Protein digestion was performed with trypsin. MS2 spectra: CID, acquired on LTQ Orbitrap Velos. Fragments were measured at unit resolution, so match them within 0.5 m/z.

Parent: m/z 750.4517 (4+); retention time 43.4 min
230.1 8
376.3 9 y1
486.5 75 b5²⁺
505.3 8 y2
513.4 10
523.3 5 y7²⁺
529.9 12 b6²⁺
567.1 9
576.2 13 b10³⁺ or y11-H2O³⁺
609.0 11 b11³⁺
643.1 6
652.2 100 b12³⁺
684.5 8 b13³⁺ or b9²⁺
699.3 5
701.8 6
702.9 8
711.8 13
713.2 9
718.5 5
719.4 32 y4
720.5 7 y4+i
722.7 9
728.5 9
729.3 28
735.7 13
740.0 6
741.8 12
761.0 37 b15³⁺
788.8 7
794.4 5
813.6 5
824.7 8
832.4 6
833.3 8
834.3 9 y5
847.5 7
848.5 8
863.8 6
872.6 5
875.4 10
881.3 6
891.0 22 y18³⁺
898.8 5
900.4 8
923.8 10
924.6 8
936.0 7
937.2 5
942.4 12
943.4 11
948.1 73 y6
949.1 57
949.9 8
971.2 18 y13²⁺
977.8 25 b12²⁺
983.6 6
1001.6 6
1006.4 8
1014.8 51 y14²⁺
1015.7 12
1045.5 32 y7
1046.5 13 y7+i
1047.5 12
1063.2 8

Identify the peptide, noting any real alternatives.
(tmt)-VGIK(tmt)DSPVNK(tmt)VEPNDTLEK(tmt) [99%]

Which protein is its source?
Ceramide synthase 5 (Cers5, Q9D6K9), residues 76 to 94.

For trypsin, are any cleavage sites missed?
Cleavage was missed after K4 and K10, for a total of 2.